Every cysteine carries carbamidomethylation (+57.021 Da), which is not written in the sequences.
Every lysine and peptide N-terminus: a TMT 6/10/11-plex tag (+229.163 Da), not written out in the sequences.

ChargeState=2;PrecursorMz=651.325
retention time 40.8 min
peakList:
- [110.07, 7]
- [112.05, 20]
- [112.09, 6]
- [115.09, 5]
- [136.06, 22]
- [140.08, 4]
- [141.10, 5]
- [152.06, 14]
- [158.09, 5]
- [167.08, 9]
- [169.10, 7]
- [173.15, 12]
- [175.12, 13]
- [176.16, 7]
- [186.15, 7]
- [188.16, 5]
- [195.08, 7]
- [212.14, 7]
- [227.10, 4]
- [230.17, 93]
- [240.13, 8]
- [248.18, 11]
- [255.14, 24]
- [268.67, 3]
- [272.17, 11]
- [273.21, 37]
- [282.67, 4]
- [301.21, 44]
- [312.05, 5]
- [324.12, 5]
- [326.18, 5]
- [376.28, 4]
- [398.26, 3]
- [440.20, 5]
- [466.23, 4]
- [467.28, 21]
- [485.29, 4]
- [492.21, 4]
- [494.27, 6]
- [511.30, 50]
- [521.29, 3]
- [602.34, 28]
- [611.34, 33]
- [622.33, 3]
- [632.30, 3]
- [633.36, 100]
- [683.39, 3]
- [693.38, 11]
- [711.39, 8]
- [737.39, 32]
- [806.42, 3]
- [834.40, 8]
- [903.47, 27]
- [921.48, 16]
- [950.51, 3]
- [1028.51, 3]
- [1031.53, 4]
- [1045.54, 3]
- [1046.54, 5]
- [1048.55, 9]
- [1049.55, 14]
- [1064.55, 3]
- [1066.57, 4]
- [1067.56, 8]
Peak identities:
- 112.09: immonium R-NH3
- 158.09: y1-NH3
- 175.12: y1
- 230.17: cleaved tag
- 240.13: int PAA
- 255.14: y2-NH3
- 272.17: y2
- 273.21: a1
- 301.21: b1
- 326.18: y3-NH3
- 398.26: b2
- 466.23: int PEPAA
- 467.28: b3-H3PO4
- 494.27: y5-NH3
- 511.30: y5
- 602.34: parent-H3PO4^2
- 622.33: y6-H2O
- 693.38: b5-H3PO4
- 737.39: y7
- 806.42: y8-H3PO4
- 903.47: y9-H3PO4
Peptide call: APS[Phospho]PEPAAPR (confidence 99%)
Modified residues: phosphorylation on S3; Calculated mass: 1300.6380 Da; Share of listed intensity explained: 51%; Cleavages seen: 6 of 9; Organism: Homo sapiens; Measured neutral mass: 1300.635 Da; Residues the ladder does not order: P4-E5, P6-A8

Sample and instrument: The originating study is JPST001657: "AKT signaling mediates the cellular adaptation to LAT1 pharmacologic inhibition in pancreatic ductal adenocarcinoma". organism=Homo sapiens. The protease here was trypsin. The spectra were recorded on Q Exactive.